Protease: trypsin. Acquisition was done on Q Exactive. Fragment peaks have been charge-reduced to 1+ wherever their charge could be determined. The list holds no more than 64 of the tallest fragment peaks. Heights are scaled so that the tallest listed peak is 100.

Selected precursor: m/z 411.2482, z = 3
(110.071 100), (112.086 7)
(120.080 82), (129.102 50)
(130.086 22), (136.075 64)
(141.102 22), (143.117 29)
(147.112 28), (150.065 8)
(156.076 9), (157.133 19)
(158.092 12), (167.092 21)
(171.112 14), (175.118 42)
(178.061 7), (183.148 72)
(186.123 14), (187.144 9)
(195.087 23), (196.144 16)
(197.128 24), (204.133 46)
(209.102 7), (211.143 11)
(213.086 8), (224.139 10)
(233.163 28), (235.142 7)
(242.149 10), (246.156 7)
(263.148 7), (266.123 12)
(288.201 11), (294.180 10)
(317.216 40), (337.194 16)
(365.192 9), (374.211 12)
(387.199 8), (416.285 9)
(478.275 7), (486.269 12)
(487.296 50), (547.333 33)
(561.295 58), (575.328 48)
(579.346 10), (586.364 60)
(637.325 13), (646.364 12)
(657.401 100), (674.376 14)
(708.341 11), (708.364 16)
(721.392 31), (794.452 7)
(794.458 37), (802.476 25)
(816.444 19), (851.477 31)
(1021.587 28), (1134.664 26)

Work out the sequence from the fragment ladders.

At charge 3+, a precursor m/z of 411.2482 gives a neutral mass of 1230.723 Da.

y ions: C-terminus first, starting mass water plus a proton (19.018):
y1 175.118: +156.100 = R
y2 246.156: +71.038 = A
y3 374.211: +128.055 = Q
y4 487.296: +113.085 = L/I
y5 586.364: +99.068 = V
y6 657.401: +71.037 = A
y7 794.458: +137.057 = H
y8 851.477: +57.019 = G
y10 1021.587: +170.110 = a gap that fits A + V, or G + L/I (order open)
y11 1134.664: +113.077 = L/I
What remains between the final y ion and the whole peptide (MH+)? 97.07 = P

b ladder from the N-terminus, baseline proton = 1.007:
b2 211.143: +210.136 = a gap that fits L/I + P (order open)
b? 575.328: +364.185 = a gap, left open
b? 646.364: +71.036 = A

So far the sequence reads PL[gap 170.110]GHAVLQAR, with masses in place of the unread parts. L is written for L/I.

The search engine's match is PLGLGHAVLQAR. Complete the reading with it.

GL accounts for the 170.110 gap (calc. 170.106).
Calculated mass 1230.720 Da; observed 1230.723 Da.

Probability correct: 99%
Interpreted peaks: 175.118 y1; 246.156 y2; 374.211 y3; 487.296 y4; 586.364 y5; 657.401 y6; 794.458 y7; 851.477 y8; 1021.587 y10; 1134.664 y11; 211.143 b2; 575.328 b6; 646.364 b7; 158.092 y1-NH3; 183.148 a2; 547.333 a6; 143.117 LG-CO internal; 167.092 GH-CO internal; 171.112 LG internal; 195.087 GH internal; 209.102 HA internal; 242.149 LQ internal; 266.123 GHA internal; 365.192 GLGH internal; 110.071 imm. H; 112.086 imm. R-NH3